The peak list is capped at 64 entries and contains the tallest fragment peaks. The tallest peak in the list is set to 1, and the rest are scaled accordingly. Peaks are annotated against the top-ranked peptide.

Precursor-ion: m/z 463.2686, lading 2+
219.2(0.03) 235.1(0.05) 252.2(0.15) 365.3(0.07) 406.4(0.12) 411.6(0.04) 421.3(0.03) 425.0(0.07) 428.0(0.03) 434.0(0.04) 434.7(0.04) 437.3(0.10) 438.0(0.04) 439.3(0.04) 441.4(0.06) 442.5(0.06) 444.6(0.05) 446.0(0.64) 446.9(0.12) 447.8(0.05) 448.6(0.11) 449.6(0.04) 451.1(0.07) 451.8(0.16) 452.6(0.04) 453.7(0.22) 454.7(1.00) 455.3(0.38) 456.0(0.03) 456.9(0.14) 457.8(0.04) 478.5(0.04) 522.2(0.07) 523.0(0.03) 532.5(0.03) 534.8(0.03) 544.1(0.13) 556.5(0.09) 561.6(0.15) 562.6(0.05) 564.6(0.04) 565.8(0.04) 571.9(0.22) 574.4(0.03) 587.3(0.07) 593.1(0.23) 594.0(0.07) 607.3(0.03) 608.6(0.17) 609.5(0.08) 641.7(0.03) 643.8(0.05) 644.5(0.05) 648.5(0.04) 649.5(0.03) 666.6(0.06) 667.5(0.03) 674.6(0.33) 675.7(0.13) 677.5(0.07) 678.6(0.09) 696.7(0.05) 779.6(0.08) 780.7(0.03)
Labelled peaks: 252.2 -> b2; 365.3 -> b3; 406.4 -> y7^2; 448.6 -> y4; 449.6 -> y4 isotope; 454.7 -> precursor-H2O^2; 478.5 -> b4; 561.6 -> y5; 562.6 -> y5 isotope; 648.5 -> b6-H2O; 666.6 -> b6; 667.5 -> b6 isotope; 674.6 -> y6; 675.7 -> y6 isotope; 779.6 -> b7; 780.7 -> b7 isotope
ID: NHILGMIK (0.99)
PTMs: none
Molecular formula: C41H72N12O10S
Theoretical neutral mass: 924.5215 Da
Share of listed intensity explained: 36%
Backbone bonds with an ion: 6 of 7
Observed mass: 924.523 Da
Order not fixed by the main ion series: G5-M6

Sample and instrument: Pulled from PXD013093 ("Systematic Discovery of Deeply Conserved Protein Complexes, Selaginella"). The sample comes from Selaginella moellendorffii. Sample conditions: run type: fraction series; material: green tissue; extract: native protein extract, size exclusion chromatography; fraction: SEC fraction 20. The digest was prepared with trypsin. MS instrument: Orbitrap Fusion Lumos. Fragments were measured at unit resolution, so match them within 0.5 m/z.